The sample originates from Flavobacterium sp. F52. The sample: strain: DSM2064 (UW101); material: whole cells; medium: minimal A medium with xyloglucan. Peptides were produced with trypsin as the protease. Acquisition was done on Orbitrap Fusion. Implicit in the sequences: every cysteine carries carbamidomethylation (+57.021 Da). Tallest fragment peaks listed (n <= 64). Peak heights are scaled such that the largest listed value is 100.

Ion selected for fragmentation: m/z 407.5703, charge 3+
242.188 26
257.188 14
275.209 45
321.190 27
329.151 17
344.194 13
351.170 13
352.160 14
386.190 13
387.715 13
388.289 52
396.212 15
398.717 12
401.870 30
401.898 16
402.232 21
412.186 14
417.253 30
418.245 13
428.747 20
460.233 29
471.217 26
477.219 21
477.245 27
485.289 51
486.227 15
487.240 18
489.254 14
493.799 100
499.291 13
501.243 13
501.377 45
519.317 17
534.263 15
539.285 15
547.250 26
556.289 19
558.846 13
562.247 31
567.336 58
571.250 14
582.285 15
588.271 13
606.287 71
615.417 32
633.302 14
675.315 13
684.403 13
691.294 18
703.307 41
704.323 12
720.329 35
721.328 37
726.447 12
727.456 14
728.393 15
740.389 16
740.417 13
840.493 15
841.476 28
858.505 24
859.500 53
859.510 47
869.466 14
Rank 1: SFKNENLLKK, 0.99
Share of listed intensity explained: 48% | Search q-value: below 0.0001 | Neutral mass: 1219.689 Da | Order taken from the database: none
Matched peaks: 275.209 = y2, 388.289 = y3, 501.377 = y4, 615.417 = y5, 858.505 = y7, 493.799 = y8++, 567.336 = y9++, 477.245 = b4, 606.287 = b5, 720.329 = b6, 726.447 = y6-H2O, 840.493 = y7-H2O, 841.476 = y7-NH3, 485.289 = y8-NH3++, 588.271 = b5-H2O, 703.307 = b6-NH3, 352.160 = b6-NH3++, 401.898 = p-NH3+++, 471.217 = internal-NENL, 486.227 = internal-KNEN, 402.232 = p-NH3+++ iso1